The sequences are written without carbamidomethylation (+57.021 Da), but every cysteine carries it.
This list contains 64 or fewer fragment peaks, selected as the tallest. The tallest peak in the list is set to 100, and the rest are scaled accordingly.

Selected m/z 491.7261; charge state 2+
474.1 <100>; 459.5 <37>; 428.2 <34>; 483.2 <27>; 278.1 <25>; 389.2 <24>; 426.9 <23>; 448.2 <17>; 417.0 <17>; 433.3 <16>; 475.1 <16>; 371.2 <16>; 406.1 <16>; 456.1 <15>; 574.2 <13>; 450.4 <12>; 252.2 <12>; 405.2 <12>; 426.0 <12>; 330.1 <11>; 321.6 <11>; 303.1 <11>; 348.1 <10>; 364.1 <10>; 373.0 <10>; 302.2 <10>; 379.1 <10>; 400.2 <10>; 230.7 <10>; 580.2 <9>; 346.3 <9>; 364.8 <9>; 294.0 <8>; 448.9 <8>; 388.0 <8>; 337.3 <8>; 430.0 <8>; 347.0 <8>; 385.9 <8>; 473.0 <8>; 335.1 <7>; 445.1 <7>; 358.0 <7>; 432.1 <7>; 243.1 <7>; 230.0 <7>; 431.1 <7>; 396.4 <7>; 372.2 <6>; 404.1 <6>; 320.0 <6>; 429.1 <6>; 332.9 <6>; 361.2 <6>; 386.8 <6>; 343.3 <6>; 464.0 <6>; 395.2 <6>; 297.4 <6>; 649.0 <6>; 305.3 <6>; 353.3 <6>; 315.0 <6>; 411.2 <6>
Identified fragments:
| m/z | ion |
|---|---|
| 303.1 | y2 |
| 400.2 | y3-17 |
Proposed sequence: MDAM(ox)TNKR 60%; or M(ox)DAMTNKR 25%
Neutral mass: 981.438 Da

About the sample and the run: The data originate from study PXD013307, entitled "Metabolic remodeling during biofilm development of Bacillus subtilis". Organism of origin: Bacillus subtilis subsp. subtilis NCIB 3610 = ATCC 6051 = DSM 10. Sample conditions: strain: NCIB 3610; material: pellicle biofilm cells; time: 32 h. For digestion, trypsin was used. Which fragmentation method? HCD. Expect fragment mass errors of up to 0.5 m/z.